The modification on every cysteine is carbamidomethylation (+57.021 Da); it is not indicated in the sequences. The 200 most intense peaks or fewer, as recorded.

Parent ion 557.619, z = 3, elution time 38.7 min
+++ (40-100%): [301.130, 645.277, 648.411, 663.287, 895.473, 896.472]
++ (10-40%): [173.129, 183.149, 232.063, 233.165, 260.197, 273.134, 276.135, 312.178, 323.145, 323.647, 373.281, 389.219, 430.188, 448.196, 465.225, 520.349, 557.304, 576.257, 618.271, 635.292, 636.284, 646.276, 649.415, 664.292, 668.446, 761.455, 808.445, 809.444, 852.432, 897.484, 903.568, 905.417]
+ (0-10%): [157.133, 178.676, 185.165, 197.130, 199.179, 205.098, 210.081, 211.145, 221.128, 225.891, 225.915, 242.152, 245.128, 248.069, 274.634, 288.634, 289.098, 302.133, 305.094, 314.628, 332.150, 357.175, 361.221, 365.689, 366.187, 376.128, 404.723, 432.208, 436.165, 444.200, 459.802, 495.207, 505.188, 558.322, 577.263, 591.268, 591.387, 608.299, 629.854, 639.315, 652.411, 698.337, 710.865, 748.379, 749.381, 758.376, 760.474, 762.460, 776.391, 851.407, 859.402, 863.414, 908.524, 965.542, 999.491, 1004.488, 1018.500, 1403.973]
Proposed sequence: HYFQSISCGAFLLK
How sure: very high, 99%
Calculated mass: 1669.8286 Da; Bonds covered: 11 of 13; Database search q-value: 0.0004; Measured neutral mass: 1669.835 Da
Assignments: 895.473: y8 | 663.287: b5 | 645.277: b5-H2O | 648.411: y6 | 301.130: b2 | 896.472: y8 13C | 576.257: b4 | 808.445: y7 | 646.276: b5-H2O 13C | 664.292: b5 13C | 323.145: b5-H2O^2 | 448.196: b3 | 260.197: y2 | 430.188: b3-H2O | 649.415: y6 13C | 809.444: y7 13C | 520.349: y4 | 276.135: internal FQ | 389.219: internal GAFL | 273.134: a2 | 635.292: a5 | 373.281: y3 | 289.098: internal CGA | 376.128: internal SCGA | 248.069: internal SC | 302.133: b2 13C | 758.376: b6-H2O | 404.723: y7^2 | 432.208: b7^2 | 436.165: internal CGAF | 591.387: y5 | 332.150: b5^2 | 577.263: b4 13C | 288.634: b4^2 | 305.094: internal SCG | 863.414: b7

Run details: SDS lysis with sonication, acetone precipitation, solubilisation in urea, RapiGest or deoxycholate, reduction and alkylation, trypsin digestion, C18 desalting, PTMScan acetyl-lysine immunoaffinity enrichment, LC-MS/MS on a Q Exactive HF. The digestion used trypsin. Which instrument and fragmentation? Q Exactive HF and HCD.